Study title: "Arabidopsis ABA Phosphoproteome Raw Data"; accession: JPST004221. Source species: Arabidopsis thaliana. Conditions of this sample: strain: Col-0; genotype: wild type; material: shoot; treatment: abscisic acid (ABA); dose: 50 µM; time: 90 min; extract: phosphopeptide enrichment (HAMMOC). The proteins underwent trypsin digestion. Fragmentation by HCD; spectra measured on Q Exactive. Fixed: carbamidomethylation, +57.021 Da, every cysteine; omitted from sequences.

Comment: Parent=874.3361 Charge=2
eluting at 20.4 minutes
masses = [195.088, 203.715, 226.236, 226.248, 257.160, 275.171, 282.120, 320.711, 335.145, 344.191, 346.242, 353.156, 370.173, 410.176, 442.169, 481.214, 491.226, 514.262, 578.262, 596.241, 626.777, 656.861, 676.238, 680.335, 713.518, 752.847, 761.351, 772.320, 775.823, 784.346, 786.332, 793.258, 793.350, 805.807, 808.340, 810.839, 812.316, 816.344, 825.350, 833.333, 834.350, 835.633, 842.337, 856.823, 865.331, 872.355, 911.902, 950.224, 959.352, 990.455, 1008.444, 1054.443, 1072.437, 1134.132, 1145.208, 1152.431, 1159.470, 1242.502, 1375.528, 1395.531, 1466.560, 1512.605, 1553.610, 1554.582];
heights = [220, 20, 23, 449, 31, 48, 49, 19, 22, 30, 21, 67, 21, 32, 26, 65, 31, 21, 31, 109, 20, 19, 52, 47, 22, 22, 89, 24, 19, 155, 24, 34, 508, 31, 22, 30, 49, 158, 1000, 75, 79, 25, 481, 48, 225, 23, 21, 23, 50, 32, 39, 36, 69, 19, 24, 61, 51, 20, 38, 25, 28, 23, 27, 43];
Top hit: HGSAGADSEM[Oxidation]LSM[Oxidation]S[Phospho]QK (prob. 0.99)
Elemental formula: C64H107N20O31PS2; Calculated monoisotopic mass: 1746.6590 Da; Precursor error: -0.8 ppm; Explained intensity: 57%; Bond coverage: 13 of 15; Measured neutral mass: 1746.658 Da; Order not shown by the fragments: S8-E9, Q15-K16
Annotated peaks: {"b2": 195.088, "y2-H2O": 257.160, "y2": 275.171, "b3": 282.120, "b4-H2O": 335.145, "y3-H3PO4": 344.191, "b4": 353.156, "b5": 410.176, "y3": 442.169, "b6": 481.214, "y4-H3PO4": 491.226, "y5-H3PO4": 578.262, "b7": 596.241, "y5": 676.238, "y15 2+": 805.807, "b9": 812.316, "precursor-H3PO4 2+": 825.350, "precursor-CH4SO 2+": 842.337, "precursor-H2O 2+": 865.331, "y7-CH4SO": 872.355, "b10": 959.352, "b11-CH4SO": 1008.444, "b11": 1072.437, "y9": 1152.431, "b12": 1159.470, "b13-CH4SO": 1242.502, "b14-H3PO4": 1375.528, "y13": 1466.560}